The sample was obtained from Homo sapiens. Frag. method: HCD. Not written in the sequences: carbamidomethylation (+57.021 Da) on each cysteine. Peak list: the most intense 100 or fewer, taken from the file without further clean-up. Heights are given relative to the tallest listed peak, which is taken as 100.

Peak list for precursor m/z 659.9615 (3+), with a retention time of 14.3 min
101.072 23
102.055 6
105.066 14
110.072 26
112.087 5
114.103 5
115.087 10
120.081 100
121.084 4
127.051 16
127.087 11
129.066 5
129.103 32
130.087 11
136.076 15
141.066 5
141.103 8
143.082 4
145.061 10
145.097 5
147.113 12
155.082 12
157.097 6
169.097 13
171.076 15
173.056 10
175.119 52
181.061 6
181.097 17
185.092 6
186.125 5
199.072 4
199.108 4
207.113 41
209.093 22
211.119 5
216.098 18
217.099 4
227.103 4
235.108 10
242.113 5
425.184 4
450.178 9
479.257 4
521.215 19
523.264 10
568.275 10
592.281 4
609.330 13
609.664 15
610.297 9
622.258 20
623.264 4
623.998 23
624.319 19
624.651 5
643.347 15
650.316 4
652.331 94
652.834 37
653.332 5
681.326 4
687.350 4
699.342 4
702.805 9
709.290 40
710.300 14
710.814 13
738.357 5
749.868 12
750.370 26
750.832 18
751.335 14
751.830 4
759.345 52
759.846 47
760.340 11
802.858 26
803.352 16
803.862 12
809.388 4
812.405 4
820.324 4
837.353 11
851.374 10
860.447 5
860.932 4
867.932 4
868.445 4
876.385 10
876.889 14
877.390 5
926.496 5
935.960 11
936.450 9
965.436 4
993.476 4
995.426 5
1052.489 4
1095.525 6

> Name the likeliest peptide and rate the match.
{"EPFSPPRGDSAQSTACDR": "99%"}

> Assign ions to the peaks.
Imm-Q 101.072, a1 102.055, Imm-R-NH3 112.087, Imm-F 120.081, Imm-F M+1 121.084, y1 175.119, a2 199.108, b2-H2O 209.093, b2 227.103, y3 450.178, y4 521.215, int. PPRGD 523.264, int. PPRGDS 610.297, y5 622.258, y5 M+1 623.264, y6 709.290, y6 M+1 710.300, y13^2 710.814, y14-NH3^2 750.832, y14-NH3^2 M+1 751.335, y14^2 759.345, y14^2 M+1 759.846, y14^2 M+2 760.340, y15^2 802.858, y15^2 M+1 803.352, y7-NH3 820.324, y7 837.353, b8 868.445, y16^2 876.385, y16^2 M+1 876.889, y16^2 M+2 877.390, b9-H2O 965.436, y9 995.426, b10-H2O 1052.489

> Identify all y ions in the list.
y1, y3, y4, y5, y6, y7, y9, y13, y14, y15 and y16.

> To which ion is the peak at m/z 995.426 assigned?
Identity of m/z 995.426: y9 - the last 9 residues (SAQSTACDR), charge 1+.

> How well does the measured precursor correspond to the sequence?
The calculated m/z equals 659.9622; accordingly, the error equals -1.0 ppm.